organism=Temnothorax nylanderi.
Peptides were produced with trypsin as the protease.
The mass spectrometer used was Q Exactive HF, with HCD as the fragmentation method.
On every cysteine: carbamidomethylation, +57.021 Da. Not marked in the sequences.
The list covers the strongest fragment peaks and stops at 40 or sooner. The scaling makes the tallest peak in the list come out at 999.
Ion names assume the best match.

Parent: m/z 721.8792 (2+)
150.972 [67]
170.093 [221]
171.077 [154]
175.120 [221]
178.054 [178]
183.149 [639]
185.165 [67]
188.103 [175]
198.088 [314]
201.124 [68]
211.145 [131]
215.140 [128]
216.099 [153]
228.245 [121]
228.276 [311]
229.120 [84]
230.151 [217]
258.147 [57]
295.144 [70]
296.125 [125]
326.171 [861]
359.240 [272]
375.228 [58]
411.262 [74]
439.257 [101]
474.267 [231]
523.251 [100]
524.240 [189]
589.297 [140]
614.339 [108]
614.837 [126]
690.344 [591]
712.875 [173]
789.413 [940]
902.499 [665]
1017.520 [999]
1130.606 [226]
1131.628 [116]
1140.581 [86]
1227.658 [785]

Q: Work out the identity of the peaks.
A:
mz,ion
175.120,y1
359.240,y3
474.267,y4
589.297,y5
690.344,y6
789.413,y7
902.499,y8
1017.520,y9
1130.606,y10
1227.658,y11
614.339,y11 2+
216.099,b2
198.088,b2-H2O
295.144,b3-H2O
296.125,b3-NH3
523.251,b5-H2O
524.240,b5-NH3
188.103,a2
712.875,precursor-H2O 2+
183.149,PI-CO internal
201.124,VT internal
211.145,PI internal
229.120,ID internal
326.171,PID internal
439.257,PIDI internal
614.837,y11 2+ isotope

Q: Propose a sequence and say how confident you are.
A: QSPIDIVTDDAIR (0.99)